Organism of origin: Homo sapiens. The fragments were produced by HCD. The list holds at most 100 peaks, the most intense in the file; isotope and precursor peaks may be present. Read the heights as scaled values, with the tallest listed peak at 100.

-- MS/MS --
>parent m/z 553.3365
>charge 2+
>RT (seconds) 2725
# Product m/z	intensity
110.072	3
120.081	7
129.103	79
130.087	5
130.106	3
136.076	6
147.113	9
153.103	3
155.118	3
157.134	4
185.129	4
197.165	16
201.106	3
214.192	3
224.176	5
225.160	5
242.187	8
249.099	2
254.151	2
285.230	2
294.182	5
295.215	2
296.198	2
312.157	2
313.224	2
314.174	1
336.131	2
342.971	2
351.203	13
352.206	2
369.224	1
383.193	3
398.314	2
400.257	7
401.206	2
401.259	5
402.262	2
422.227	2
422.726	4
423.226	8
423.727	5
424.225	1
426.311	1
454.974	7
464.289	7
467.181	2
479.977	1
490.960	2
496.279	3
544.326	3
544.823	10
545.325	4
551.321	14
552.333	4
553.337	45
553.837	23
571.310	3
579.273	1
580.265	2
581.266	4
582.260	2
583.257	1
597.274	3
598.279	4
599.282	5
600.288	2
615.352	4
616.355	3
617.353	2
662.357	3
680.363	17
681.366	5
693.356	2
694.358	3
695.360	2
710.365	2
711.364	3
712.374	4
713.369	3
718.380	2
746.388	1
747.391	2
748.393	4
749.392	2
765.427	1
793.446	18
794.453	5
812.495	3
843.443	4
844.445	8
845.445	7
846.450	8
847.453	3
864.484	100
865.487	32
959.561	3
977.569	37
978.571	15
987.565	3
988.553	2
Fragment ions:
* 147.113 = y1 +K
* 294.182 = y2 +F
* 351.203 = y3 +G
* 464.289 = y4 +L
* 551.321 = y5 +S
* 680.363 = y6 +E
* 793.446 = y7 +I
* 864.484 = y8 +A
* 977.569 = y9 +I
* 242.187 = b2 +KI
* 313.224 = b3 +A
* 426.311 = b4 +I
* 812.495 = b8
* 959.561 = b9 +F
* 129.103 = y1-H2O
* 130.087 = y1-NH3
* 662.357 = y6-H2O
* 224.176 = b2-H2O
* 225.160 = b2-NH3
* 295.215 = b3-H2O
* 296.198 = b3-NH3
* 214.192 = a2
* 285.230 = a3
* 398.314 = a4
* 544.326 = parent-H2O^2
* 544.823 = parent-NH3^2
* 553.337 = parent^2
* 157.134 = internal IA-CO
* 185.129 = internal IA
* 314.174 = internal AIE
* 401.206 = internal AIES
* 120.081 = immonium F
* 130.106 = y1-H2O 13C
* 352.206 = y3 13C
* 545.325 = parent-NH3^2 13C
* 553.837 = parent^2 13C
* 681.366 = y6 13C
* 794.453 = y7 13C
* 865.487 = y8 13C
* 978.571 = y9 13C
Leading candidate: KIAIESLGFK, very high
PTMs: none; Formula: C52H88N12O14; Theoretical neutral mass: 1104.6543 Da; Share of listed intensity explained: 72%; Protein: S-adenosylmethionine sensor upstream of mTORC1 (SAMTOR, Q1RMZ1); Precursor neutral mass: 1104.658 Da